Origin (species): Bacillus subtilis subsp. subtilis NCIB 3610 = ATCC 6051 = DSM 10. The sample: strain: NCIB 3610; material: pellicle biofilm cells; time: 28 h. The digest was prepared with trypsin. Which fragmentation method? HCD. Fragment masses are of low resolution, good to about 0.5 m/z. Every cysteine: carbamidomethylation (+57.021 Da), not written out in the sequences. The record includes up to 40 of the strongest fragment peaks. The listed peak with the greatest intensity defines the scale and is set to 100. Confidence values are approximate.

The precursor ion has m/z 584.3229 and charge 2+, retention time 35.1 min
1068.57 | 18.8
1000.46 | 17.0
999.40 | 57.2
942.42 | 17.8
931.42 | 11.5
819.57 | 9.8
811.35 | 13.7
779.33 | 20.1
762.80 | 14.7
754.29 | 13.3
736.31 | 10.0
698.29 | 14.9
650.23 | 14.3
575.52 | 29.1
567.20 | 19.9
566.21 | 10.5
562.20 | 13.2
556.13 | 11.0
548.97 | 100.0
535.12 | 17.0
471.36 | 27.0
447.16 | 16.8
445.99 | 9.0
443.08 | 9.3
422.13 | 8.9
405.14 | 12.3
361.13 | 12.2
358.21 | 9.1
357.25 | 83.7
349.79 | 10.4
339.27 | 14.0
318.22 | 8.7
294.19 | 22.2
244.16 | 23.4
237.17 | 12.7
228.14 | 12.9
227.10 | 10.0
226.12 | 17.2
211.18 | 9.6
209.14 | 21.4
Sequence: ENILHDVSLK 90%
Elemental formula: C51H86N14O17 | Precursor error: +1.5 ppm | Matched intensity: 27% | Bonds covered: 3 of 9 | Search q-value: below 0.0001 | Taxon: Bacillus subtilis | Precursor neutral mass: 1166.631 Da | Order not fixed by the main ion series: E1-N2, H5-K10
Fragment ions: 698.29: y6 | 349.79: y6(2+) | 811.35: y7 | 244.16: b2 | 357.25: b3 | 226.12: b2-18 | 339.27: b3-18 | 575.52: parent-18(2+) | 358.21: b3 13C